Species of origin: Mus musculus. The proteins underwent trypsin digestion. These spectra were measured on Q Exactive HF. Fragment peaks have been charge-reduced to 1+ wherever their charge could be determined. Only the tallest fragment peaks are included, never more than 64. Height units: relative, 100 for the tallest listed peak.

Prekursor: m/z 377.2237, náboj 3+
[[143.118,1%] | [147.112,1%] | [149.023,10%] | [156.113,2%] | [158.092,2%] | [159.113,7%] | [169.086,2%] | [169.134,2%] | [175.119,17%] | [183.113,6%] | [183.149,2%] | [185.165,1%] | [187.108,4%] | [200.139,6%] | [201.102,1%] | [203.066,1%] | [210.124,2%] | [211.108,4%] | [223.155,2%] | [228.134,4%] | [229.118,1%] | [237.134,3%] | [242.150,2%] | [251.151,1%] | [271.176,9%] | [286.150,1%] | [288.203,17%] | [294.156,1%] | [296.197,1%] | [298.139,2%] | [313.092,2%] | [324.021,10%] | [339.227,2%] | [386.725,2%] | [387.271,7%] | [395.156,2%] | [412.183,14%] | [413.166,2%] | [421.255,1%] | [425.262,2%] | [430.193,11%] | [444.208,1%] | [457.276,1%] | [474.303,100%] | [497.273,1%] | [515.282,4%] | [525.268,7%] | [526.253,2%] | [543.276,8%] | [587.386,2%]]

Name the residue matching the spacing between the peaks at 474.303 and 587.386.
They sit 113.083 apart, and that matches leucine or isoleucine (L/I) (residue mass 113.084).

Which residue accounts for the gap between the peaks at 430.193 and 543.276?
The residue mass of leucine or isoleucine (L/I) is 113.084, which matches the gap of 113.083.

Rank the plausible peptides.
QVSDLISVLR (99%)

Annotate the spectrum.
175.119,y1
288.203,y2
387.271,y3
474.303,y4
587.386,y5
228.134,b2
430.193,b4
543.276,b5
158.092,y1-17
271.176,y2-17
457.276,y4-17
210.124,b2-18
211.108,b2-17
298.139,b3-17
412.183,b4-18
413.166,b4-17
525.268,b5-18
526.253,b5-17
200.139,a2
515.282,a5
159.113,int. VS-28
187.108,int. VS
203.066,int. SD
229.118,int. DL

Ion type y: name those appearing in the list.
y1, y2, y3, y4 and y5.

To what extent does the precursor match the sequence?
Against the calculated m/z of 377.2240, the error is -0.9 ppm.

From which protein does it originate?
Probable ATP-dependent RNA helicase DDX5 (Ddx5, Q61656), residues 452 to 461.

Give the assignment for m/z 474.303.
The signal at m/z 474.303 is annotated y4: the last 4 residues (SVLR), charge 1+.